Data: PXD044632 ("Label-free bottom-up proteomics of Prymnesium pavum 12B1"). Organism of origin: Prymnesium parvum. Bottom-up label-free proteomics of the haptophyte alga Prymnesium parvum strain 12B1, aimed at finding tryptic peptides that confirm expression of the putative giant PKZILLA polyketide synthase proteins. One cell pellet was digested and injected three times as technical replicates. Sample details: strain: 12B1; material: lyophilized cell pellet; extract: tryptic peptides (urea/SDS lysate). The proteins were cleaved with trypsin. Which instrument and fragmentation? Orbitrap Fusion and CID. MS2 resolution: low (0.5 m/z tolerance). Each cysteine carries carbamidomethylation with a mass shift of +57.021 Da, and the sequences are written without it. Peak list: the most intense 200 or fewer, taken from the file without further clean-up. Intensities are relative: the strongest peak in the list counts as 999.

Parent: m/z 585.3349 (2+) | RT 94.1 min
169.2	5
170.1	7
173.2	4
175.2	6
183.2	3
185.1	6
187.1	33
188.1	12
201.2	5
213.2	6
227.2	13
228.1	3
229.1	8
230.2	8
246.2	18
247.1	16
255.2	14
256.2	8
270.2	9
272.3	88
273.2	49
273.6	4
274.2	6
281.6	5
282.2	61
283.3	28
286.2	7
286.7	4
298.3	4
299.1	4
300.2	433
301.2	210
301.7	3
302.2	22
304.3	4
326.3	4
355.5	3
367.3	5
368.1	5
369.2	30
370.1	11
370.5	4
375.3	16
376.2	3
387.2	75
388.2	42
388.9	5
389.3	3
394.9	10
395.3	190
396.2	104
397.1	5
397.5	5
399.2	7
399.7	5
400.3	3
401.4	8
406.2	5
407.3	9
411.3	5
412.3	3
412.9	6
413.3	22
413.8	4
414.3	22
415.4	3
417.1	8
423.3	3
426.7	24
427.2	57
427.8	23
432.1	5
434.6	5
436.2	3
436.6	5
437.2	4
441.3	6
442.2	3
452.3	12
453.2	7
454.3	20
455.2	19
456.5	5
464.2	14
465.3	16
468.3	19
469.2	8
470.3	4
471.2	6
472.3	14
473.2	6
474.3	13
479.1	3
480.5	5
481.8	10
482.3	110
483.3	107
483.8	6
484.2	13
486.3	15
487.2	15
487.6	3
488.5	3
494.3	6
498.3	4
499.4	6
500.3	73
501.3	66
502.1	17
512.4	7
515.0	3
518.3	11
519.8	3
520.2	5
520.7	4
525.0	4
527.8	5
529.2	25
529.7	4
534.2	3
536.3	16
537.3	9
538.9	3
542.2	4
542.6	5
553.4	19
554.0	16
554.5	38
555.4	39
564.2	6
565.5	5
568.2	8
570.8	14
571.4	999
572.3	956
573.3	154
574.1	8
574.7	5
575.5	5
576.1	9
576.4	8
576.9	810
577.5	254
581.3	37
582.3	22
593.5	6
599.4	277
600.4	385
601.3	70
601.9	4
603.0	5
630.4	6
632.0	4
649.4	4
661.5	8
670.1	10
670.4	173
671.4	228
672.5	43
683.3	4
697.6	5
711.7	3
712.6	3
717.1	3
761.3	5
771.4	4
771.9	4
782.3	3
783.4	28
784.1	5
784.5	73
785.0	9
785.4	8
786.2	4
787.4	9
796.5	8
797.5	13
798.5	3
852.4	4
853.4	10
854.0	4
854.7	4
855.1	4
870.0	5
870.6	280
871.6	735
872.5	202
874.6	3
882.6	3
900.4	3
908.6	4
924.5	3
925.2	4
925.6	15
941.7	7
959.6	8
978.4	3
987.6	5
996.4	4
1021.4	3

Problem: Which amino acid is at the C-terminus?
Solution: Residue: arginine (R).

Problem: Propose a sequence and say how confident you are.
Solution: LWSLVPVEAR
Confidence: very high
Alternative assignments: none

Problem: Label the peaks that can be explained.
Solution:
- 571.4: y(5)
- 670.4: y(6)
- 783.4: y(7)
- 870.6: y(8)
- 300.2: b(2)
- 387.2: b(3)
- 500.3: b(4)
- 599.4: b(5)
- 282.2: b(2)-18
- 369.2: b(3)-18
- 482.3: b(4)-18
- 581.3: b(5)-18
- 272.3: a(2)

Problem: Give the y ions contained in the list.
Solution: y5, y6, y7 and y8.

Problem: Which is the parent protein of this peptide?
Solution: Large ribosomal subunit protein uL15/eL18 domain-containing protein (AB1Y20_011636, A0AB34IIM4), residues 81 to 90.

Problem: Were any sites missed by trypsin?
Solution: Count: 0.

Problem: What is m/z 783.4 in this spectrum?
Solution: It is y(7) at m/z 783.4: the last 7 residues (LVPVEAR), charge 1+.